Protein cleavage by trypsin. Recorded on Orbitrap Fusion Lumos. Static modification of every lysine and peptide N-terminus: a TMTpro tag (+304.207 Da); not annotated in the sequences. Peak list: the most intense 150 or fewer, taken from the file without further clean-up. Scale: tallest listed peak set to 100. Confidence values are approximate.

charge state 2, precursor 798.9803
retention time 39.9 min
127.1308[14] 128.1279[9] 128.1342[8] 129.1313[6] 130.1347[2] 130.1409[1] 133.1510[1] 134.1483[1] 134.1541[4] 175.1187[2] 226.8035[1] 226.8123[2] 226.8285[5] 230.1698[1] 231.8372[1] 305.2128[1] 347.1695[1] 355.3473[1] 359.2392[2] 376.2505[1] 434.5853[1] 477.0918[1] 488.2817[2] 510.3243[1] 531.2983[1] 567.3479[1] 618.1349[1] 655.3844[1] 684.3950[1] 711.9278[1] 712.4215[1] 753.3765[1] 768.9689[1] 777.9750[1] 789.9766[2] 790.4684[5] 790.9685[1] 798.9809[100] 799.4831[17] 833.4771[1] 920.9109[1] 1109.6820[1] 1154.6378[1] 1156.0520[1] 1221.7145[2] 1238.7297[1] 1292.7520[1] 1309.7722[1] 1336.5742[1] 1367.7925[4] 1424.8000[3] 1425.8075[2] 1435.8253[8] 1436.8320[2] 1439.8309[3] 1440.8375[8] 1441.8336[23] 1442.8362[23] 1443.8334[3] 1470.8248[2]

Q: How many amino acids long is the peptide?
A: A total of 9 residues.

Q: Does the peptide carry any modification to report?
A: None.

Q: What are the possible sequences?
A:
1. AATKEEAIR | 0.98

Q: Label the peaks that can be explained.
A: 127.13: reporter, 128.13: reporter, 128.13: reporter, 129.13: reporter, 130.13: reporter, 130.14: reporter, 133.15: reporter, 134.15: reporter, 134.15: reporter, 175.12: y1, 305.21: whole tag, 359.24: y3, 376.25: b1, 488.28: y4, 655.38: b7++, 711.93: b8++, 789.98: p-H2O++, 790.47: p-NH3++, 790.97: p-NH3++ M+1, 798.98: p++, 799.48: p++ M+1, 1109.68: b5, 1221.71: y8, 1238.73: b6, 1292.75: b7-NH3, 1309.77: b7